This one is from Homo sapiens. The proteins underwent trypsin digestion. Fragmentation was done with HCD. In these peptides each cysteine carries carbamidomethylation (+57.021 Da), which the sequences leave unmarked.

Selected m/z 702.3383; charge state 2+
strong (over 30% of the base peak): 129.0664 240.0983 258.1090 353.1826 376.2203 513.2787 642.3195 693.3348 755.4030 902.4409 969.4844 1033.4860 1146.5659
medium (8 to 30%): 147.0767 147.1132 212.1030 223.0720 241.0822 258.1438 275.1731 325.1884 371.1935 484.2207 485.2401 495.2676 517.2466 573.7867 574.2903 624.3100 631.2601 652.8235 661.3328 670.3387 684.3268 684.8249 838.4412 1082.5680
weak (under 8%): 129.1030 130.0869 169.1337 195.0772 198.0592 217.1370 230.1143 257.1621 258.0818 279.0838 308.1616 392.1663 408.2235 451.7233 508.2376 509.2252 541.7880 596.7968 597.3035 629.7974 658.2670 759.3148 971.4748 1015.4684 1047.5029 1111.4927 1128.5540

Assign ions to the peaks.
| m/z | ion |
|---|---|
| 147.1132 | y1 |
| 275.1731 | y2 |
| 376.2203 | y3 |
| 513.2787 | y4 |
| 642.3195 | y5 |
| 755.4030 | y6 |
| 902.4409 | y7 |
| 451.7233 | y7 2+ |
| 1033.4860 | y8 |
| 517.2466 | y8 2+ |
| 1146.5659 | y9 |
| 573.7867 | y9 2+ |
| 258.1090 | b2 |
| 371.1935 | b3 |
| 129.1030 | y1-H2O |
| 130.0869 | y1-NH3 |
| 257.1621 | y2-H2O |
| 258.1438 | y2-NH3 |
| 495.2676 | y4-H2O |
| 624.3100 | y5-H2O |
| 838.4412 | y7-CH4SO |
| 969.4844 | y8-CH4SO |
| 1015.4684 | y8-H2O |
| 508.2376 | y8-H2O 2+ |
| 1082.5680 | y9-CH4SO |
| 1128.5540 | y9-H2O |
| 541.7880 | y9-CH4SO 2+ |
| 240.0983 | b2-H2O |
| 241.0822 | b2-NH3 |
| 353.1826 | b3-H2O |
| 484.2207 | b4-H2O |
| 631.2601 | b5-H2O |
| 1111.4927 | b9-H2O |
| 230.1143 | a2 |
| 670.3387 | parent-CH4SO 2+ |
| 693.3348 | parent-H2O 2+ |
| 279.0838 | MM(ox) internal |
| 392.1663 | IMM(ox) internal |
| 574.2903 | y9 2+ iso1 |

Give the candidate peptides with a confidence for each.
  EQIMM(ox)LEHTQK: secure, 99%

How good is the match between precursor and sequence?
Theoretical m/z 702.3365; mass error +2.5 ppm.

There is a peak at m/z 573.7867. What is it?
Peak at m/z 573.7867, assigned y9 2+: the last 9 residues (IMMLEHTQK), charge 2+.

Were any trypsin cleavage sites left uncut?
There are none.

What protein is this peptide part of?
Guanylate-binding protein 6 (GBP6, Q6ZN66), residues 544 to 554.